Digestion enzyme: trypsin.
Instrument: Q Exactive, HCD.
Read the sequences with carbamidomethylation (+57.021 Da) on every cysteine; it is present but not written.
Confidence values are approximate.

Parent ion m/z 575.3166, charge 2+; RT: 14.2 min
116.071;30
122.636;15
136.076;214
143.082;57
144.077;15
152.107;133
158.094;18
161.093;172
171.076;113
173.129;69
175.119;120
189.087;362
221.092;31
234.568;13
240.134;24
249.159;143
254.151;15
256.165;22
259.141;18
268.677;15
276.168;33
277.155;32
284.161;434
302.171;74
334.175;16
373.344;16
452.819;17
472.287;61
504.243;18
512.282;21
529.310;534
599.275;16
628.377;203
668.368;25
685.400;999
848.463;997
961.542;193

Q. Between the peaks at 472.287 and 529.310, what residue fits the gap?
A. Subtraction gives 57.023, which matches the residue mass of glycine (G) (57.021).

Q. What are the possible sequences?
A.
1. TSIYGVGK[Crotonyl]TR	90%

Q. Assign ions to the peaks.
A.
- imm(Y), 136.076
- y1-NH3+, 158.094
- a2+, 161.093
- b2-H2O+, 171.076
- y1+, 175.119
- b2+, 189.087
- int(YG), 221.092
- int(IY-CO), 249.159
- int(GK[Crotonyl]), 254.151
- y2-NH3+, 259.141
- y2+, 276.168
- int(IY), 277.155
- b3-H2O+, 284.161
- b3+, 302.171
- int(IYG), 334.175
- y3+, 472.287
- b5-H2O+, 504.243
- y4-NH3+, 512.282
- y4+, 529.310
- y5+, 628.377
- y6-NH3+, 668.368
- y6+, 685.400
- y7+, 848.463
- y8+, 961.542

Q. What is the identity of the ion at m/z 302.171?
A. The peak at m/z 302.171 is the ion b3+, which here means the first 3 residues (TSI), charge 1+.